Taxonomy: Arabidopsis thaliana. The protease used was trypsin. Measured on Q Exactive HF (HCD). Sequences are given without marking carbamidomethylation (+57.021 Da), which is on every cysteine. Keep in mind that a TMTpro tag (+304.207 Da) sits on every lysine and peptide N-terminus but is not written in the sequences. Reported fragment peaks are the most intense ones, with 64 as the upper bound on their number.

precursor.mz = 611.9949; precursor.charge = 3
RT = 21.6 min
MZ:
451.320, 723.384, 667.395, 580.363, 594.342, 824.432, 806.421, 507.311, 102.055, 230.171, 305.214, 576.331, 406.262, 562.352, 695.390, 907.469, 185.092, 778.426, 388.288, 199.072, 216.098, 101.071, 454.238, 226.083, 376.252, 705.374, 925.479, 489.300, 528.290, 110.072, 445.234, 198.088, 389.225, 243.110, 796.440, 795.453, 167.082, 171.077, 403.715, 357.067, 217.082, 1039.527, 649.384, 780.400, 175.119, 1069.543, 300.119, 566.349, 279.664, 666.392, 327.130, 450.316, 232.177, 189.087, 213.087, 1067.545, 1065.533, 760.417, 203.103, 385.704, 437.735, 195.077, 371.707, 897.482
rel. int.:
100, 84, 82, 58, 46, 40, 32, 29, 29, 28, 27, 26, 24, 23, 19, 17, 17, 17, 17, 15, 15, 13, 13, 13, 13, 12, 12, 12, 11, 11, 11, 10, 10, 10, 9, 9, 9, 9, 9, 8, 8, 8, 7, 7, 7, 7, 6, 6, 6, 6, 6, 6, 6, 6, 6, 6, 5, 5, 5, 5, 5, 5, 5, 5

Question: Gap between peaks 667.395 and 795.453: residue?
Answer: They sit 128.058 apart, and that matches glutamine (Q) (residue mass 128.059).

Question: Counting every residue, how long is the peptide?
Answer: 11 residues.

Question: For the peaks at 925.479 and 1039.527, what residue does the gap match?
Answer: The match is asparagine (N): gap 114.048, residue mass 114.043.

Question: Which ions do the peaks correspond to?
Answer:
  451.32 y(1) +K
  580.36 y(2) +E
  667.40 y(3) +S
  795.45 y(4) +Q
  406.26 b(1) +T
  507.31 b(2) +T
  594.34 b(3) +S
  723.38 b(4) +E
  824.43 b(5) +T
  925.48 b(6) +T
  1039.53 b(7) +N
  562.35 y(2)-H2O
  649.38 y(3)-H2O
  778.43 y(4)-NH3
  389.23 y(4)-H2O^2
  489.30 b(2)-H2O
  576.33 b(3)-H2O
  705.37 b(4)-H2O
  806.42 b(5)-H2O
  907.47 b(6)-H2O
  566.35 a(3)
  695.39 a(4)
  796.44 a(5)
  897.48 a(6)
  171.08 int. TS-H2O
  185.09 int. TT-H2O
  189.09 int. TS
  198.09 int. TN-H2O
  199.07 int. SE-H2O
  203.10 int. TT
  216.10 int. TN
  217.08 int. SE
  243.11 int. NQ
  101.07 imm Q
  102.06 imm E
  305.21 whole tag

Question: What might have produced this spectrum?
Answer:
1. TTSETTNQSEK, firm, 99%

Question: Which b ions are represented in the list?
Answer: b1, b2, b3, b4, b5, b6 and b7.

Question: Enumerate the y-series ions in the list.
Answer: y1, y2, y3 and y4.

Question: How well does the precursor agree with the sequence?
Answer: Error in ppm: +0.9 (calculated m/z 611.9944).

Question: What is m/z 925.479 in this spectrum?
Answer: Assignment for m/z 925.479: b(6), i.e. the first 6 residues (TTSETT), charge 1+.